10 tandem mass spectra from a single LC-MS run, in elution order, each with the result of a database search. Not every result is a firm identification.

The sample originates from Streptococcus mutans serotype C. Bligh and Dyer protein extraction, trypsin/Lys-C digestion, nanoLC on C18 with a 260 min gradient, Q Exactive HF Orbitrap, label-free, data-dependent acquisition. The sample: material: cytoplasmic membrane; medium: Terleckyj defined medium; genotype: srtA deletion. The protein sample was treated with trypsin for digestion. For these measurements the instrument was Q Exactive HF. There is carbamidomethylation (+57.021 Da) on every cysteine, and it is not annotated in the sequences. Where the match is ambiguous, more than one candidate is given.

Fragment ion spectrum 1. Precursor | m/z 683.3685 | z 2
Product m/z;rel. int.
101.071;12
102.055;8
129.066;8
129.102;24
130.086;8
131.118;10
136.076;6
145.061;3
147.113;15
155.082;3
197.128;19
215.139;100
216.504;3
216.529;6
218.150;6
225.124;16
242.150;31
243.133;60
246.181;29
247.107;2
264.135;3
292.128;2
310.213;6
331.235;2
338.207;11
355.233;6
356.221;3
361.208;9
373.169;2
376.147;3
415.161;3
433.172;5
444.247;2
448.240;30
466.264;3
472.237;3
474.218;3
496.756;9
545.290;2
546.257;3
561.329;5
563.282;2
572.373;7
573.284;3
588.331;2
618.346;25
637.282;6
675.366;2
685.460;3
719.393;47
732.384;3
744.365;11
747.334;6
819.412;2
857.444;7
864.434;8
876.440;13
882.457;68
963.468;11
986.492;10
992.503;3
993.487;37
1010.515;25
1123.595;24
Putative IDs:
1) EIIQYTGISDVK, secure
Assignments:
| m/z | ion |
|---|---|
| 101.071 | Q immonium |
| 102.055 | a1 |
| 129.102 | y1-18 |
| 130.086 | y1-17 |
| 136.076 | Y immonium |
| 147.113 | y1 |
| 215.139 | a2 |
| 225.124 | b2-18 |
| 242.150 | int IQ |
| 243.133 | b2 |
| 246.181 | y2 |
| 264.135 | int QY-28 |
| 292.128 | int QY |
| 338.207 | b3-18 |
| 355.233 | int IIQ |
| 356.221 | b3 |
| 361.208 | y3 |
| 373.169 | int GISD |
| 448.240 | y4 |
| 466.264 | b4-18 |
| 496.756 | y9-18(2+) |
| 561.329 | y5 |
| 618.346 | y6 |
| 719.393 | y7 |
| 882.457 | y8 |
| 992.503 | y9-18 |
| 993.487 | y9-17 |
| 1010.515 | y9 |
| 1123.595 | y10 |

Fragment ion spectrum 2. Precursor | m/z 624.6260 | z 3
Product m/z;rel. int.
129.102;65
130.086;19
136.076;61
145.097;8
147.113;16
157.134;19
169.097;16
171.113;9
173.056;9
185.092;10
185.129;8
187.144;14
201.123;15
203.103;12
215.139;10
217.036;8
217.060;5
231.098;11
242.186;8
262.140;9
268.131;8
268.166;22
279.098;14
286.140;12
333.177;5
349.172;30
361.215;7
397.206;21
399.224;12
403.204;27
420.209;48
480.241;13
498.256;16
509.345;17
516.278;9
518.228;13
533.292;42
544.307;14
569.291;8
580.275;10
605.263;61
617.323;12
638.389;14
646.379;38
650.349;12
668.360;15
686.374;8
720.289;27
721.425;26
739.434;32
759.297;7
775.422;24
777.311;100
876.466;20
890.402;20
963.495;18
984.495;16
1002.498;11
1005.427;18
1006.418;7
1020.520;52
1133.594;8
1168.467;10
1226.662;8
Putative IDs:
1) TTTLSTVYDLGDSDNNR, secure
Assignments:
| m/z | ion |
|---|---|
| 136.076 | Y immonium |
| 185.092 | b2-18 |
| 203.103 | b2 |
| 286.140 | b3-18 |
| 399.224 | b4-18 |
| 403.204 | y3 |
| 518.228 | y4 |
| 605.263 | y5 |
| 686.374 | b7-18 |
| 720.289 | y6 |
| 759.297 | y7-18 |
| 777.311 | y7 |
| 890.402 | y8 |
| 1005.427 | y9 |
Another precursor seems to contribute: KLPAVETLGSTEIIASDK (3+, m/z 624.68): y1 147.113, b2 242.186, y2 262.140, y3 349.172, y4 420.209, b5 509.345, y5 533.292, b6 638.389, y6 646.379, b7 739.434, y7 775.422, y8 876.466, y9 963.495, y10 1020.520, b12 1226.662

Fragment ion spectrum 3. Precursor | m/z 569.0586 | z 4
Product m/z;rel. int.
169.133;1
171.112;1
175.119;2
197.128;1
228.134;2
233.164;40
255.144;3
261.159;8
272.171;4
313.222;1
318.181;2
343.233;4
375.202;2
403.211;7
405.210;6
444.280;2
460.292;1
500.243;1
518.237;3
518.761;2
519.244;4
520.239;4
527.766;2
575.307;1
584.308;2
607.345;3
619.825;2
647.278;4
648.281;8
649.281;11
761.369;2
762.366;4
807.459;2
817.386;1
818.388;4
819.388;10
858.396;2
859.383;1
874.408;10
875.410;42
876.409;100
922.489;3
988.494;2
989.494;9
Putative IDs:
1) NKRDDAPVGTLAIDSIYTPVK, probable
Assignments:
| m/z | ion |
|---|---|
| 343.233 | y3 |
| 444.280 | y4 |
| 518.761 | b10-18(2+) |
| 527.766 | b10(2+) |
| 575.307 | b11-18(2+) |
| 584.308 | b11(2+) |
| 607.345 | y5 |
| 619.825 | b12(2+) |
| 807.459 | y7 |
| 922.489 | y8 |
Another precursor seems to contribute: FLGGIEDMPR (2+, m/z 567.78): y1 175.119, b2 261.159, y2 272.171, b3 318.181, b4 375.202, y3 403.211, y4 518.237, y5 647.278, y7 817.386, y8 874.408

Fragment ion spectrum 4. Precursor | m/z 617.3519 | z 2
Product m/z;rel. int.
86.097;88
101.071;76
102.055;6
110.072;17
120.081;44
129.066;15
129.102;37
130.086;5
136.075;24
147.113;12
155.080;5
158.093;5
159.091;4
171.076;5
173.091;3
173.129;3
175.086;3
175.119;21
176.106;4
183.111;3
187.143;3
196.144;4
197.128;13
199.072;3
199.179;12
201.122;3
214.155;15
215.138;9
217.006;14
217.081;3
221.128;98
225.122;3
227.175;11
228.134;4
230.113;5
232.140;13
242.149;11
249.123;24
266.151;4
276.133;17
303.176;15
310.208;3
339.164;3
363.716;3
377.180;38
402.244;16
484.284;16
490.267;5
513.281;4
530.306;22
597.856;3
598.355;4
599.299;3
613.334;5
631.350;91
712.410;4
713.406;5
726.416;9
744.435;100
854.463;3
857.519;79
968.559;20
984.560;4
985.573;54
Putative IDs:
1) TFQLLTQVAGR, secure
Assignments:
| m/z | ion |
|---|---|
| 86.097 | L/I immonium |
| 101.071 | Q immonium |
| 120.081 | F immonium |
| 129.066 | int AG |
| 158.093 | y1-17 |
| 175.119 | y1 |
| 187.143 | int LT-28 |
| 197.128 | int LT-18 |
| 199.179 | int LL-28 |
| 214.155 | int QL-28 |
| 215.138 | int LT |
| 221.128 | a2 |
| 227.175 | int LL |
| 228.134 | int QV |
| 230.113 | int TQ |
| 232.140 | y2 |
| 242.149 | int QL |
| 249.123 | b2 |
| 276.133 | int FQ |
| 303.176 | y3 |
| 363.716 | y7-18(2+) |
| 377.180 | b3 |
| 402.244 | y4 |
| 484.284 | y9-18(2+) |
| 490.267 | b4 |
| 513.281 | y5-17 |
| 530.306 | y5 |
| 613.334 | y6-18 |
| 631.350 | y6 |
| 744.435 | y7 |
| 857.519 | y8 |
| 968.559 | y9-17 |
| 985.573 | y9 |

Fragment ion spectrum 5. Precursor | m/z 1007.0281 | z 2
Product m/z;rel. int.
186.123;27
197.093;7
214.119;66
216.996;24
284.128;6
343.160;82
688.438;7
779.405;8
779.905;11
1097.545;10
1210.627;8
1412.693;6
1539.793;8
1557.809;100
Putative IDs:
1) NVEIPATDEQLDKVLSNK, uncertain
Assignments:
| m/z | ion |
|---|---|
| 186.123 | a2 |
| 197.093 | b2-17 |
| 214.119 | b2 |
| 343.160 | b3 |
| 688.438 | y6 |
| 779.405 | y14(2+) |
| 779.905 | y14(2+)+i |
| 1539.793 | y14-18 |
| 1557.809 | y14 |

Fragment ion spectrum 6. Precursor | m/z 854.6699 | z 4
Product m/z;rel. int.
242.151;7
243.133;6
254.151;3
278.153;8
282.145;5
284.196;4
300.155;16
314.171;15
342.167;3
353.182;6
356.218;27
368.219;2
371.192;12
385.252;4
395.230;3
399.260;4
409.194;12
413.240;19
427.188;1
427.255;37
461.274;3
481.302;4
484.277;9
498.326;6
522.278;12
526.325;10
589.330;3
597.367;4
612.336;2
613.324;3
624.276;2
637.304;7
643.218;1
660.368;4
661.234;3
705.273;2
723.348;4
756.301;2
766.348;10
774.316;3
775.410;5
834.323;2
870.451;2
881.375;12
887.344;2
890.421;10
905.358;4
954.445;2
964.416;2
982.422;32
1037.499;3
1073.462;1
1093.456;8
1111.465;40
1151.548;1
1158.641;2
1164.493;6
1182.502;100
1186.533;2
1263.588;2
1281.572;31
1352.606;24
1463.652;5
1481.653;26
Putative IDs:
1) IQELQMTTQVGDNTHVVAIEGNFDDAQTNVK, probable
Assignments:
| m/z | ion |
|---|---|
| 242.151 | b2 |
| 353.182 | b3-18 |
| 371.192 | b3 |
| 461.274 | y4 |
| 484.277 | b4 |
| 589.330 | y5 |
| 612.336 | b5 |
| 660.368 | y6 |
| 890.421 | y8 |
| 1037.499 | y9 |
| 1151.548 | y10 |
Another precursor seems to contribute: LIEAVAETDEDLMMK (2+, m/z 854.41): y2 278.153, b3 356.218, y3 409.194, b4 427.255, y4 522.278, b5 526.325, y5 637.304, y6 766.348, y7 881.375, y8 982.422, y9 1111.465, y10 1182.502, y11 1281.572, y12 1352.606, y13 1481.653

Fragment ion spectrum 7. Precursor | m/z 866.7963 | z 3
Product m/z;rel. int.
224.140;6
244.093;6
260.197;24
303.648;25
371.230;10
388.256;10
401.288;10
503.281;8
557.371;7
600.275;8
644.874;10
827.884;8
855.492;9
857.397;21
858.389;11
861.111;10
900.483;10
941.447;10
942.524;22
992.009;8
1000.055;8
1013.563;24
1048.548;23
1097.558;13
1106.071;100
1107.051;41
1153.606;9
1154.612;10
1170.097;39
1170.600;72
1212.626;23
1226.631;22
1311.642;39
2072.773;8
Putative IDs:
1) EENARPLMIAADIYRPAAIDQLK, probable
Assignments:
| m/z | ion |
|---|---|
| 244.093 | int EN |
| 260.197 | y2 |
| 371.230 | y3-17 |
| 388.256 | y3 |
| 503.281 | y4 |
| 600.275 | b5 |
| 855.492 | y8 |
| 861.111 | precursor-17(3+) |
| 941.447 | b8 |
| 942.524 | y17-18(2+) |
| 992.009 | b18(2+) |
| 1000.055 | y18(2+) |
| 1048.548 | b19(2+) |
| 1097.558 | b20-17(2+) |
| 1106.071 | b20(2+) |
| 1170.097 | b21(2+) |
| 1170.600 | b21(2+)+i |
| 1226.631 | b22(2+) |
| 1311.642 | b12 |

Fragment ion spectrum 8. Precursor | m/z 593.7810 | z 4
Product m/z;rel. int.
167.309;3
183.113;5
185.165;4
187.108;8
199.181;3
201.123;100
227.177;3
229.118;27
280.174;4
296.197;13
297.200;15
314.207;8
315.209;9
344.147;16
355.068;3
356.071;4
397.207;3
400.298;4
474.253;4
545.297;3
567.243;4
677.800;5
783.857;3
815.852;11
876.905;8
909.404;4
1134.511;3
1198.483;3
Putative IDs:
1) DIDLVSVFEGVGHWNHGDM[Oxidation]TK, probable
Assignments:
| m/z | ion |
|---|---|
| 187.108 | int VS |
| 201.123 | a2 |
| 229.118 | b2 |
| 344.147 | b3 |
| 567.243 | y5 |
| 677.800 | y12(2+) |
| 783.857 | y14-64(2+) |
| 815.852 | y14(2+) |
| 1134.511 | y10-64 |
| 1198.483 | y10 |

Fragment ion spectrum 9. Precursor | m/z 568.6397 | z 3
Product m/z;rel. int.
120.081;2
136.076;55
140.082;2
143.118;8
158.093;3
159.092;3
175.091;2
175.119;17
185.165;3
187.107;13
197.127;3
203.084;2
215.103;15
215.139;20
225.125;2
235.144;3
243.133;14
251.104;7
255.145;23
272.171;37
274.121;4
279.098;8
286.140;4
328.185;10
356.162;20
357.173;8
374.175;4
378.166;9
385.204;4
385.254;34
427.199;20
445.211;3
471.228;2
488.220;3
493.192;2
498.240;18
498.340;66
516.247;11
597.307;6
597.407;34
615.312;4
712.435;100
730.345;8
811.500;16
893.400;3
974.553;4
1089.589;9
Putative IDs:
1) ELMAAVDYVDVLIPR, secure
Assignments:
| m/z | ion |
|---|---|
| 136.076 | Y immonium |
| 158.093 | y1-17 |
| 175.091 | int MA-28 |
| 175.119 | y1 |
| 187.107 | int VD-28 |
| 203.084 | int MA |
| 215.103 | int VD |
| 215.139 | a2 |
| 225.125 | b2-18 |
| 243.133 | b2 |
| 251.104 | int DY-28 |
| 255.145 | y2-17 |
| 272.171 | y2 |
| 274.121 | int MAA |
| 279.098 | int DY |
| 286.140 | int AVD |
| 328.185 | int DVL |
| 356.162 | b3-18 |
| 357.173 | int AAVD |
| 374.175 | b3 |
| 378.166 | int VDY |
| 385.254 | y3 |
| 427.199 | b4-18 |
| 445.211 | b4 |
| 493.192 | int DYVD |
| 498.240 | b5-18 |
| 498.340 | y4 |
| 516.247 | b5 |
| 597.307 | b6-18 |
| 597.407 | y5 |
| 615.312 | b6 |
| 712.435 | y6 |
| 730.345 | b7 |
| 811.500 | y7 |
| 893.400 | b8 |
| 974.553 | y8 |
| 1089.589 | y9 |

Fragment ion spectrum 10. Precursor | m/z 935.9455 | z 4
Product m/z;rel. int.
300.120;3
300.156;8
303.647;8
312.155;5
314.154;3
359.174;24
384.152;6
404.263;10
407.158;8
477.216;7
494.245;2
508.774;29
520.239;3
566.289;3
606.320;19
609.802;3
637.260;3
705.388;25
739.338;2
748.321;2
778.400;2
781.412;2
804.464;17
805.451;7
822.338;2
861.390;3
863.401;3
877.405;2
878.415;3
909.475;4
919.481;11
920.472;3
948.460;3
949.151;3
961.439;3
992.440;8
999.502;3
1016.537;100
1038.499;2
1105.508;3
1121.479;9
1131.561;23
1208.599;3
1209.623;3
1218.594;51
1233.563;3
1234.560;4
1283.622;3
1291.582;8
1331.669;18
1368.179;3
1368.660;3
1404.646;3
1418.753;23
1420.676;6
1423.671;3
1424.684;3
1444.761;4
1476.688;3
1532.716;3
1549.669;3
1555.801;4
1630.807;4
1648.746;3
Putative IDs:
1) MNIYDQLQAVEDRYEELGELLSDPDVVSDTKR, probable
Assignments:
| m/z | ion |
|---|---|
| 300.120 | int SDP |
| 300.156 | int AVE |
| 312.155 | int PDV |
| 359.174 | b3 |
| 404.263 | y3 |
| 407.158 | int YDQ |
| 508.774 | y9(2+) |
| 520.239 | int IYDQ |
| 566.289 | y10(2+) |
| 606.320 | y5 |
| 609.802 | y11(2+) |
| 637.260 | b5 |
| 705.388 | y6 |
| 778.400 | y14-18(2+) |
| 804.464 | y7 |
| 861.390 | b7-17 |
| 878.415 | b7 |
| 919.481 | y8 |
| 999.502 | y9-17 |
| 1016.537 | y9 |
| 1131.561 | y10 |
| 1218.594 | y11 |
| 1331.669 | y12 |
| 1368.179 | y24(2+) |
| 1423.671 | y25-17(2+) |
| 1444.761 | y13 |
| 1555.801 | y14-18 |
| 1630.807 | y15 |